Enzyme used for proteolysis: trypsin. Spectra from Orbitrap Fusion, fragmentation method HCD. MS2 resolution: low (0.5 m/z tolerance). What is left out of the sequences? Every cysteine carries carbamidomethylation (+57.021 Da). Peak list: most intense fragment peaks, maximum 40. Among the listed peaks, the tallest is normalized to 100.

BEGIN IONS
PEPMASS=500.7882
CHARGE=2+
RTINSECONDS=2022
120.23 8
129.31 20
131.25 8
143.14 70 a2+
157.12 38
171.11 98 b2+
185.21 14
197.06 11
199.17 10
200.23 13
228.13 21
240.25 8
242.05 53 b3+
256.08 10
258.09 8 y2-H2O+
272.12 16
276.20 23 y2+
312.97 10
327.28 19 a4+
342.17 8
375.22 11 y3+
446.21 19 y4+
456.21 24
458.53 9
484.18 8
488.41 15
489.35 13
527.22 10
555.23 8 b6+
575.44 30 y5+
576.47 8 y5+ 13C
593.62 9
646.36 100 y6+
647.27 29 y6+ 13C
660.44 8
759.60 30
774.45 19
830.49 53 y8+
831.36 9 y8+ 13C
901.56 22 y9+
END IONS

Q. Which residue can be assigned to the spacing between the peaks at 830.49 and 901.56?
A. The gap equals 71.07 and corresponds to alanine (A), which has a residue mass of 71.04.

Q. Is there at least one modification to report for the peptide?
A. No modifications to list.

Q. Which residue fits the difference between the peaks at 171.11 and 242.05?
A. A difference of 70.94 is observed; it matches alanine (A), residue mass 71.04.

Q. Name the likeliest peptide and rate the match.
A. {"VAAIAEAVEK": "secure, 99%"}

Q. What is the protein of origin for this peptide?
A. Gamma-glutamyl phosphate reductase (proA, A9W6Q2), residues 91 to 100.

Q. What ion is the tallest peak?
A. Peak at m/z 646.36, assigned y6+: the last 6 residues (AEAVEK), charge 1+.

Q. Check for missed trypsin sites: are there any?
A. None.

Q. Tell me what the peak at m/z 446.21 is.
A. m/z 446.21: y4+, the last 4 residues (AVEK), charge 1+.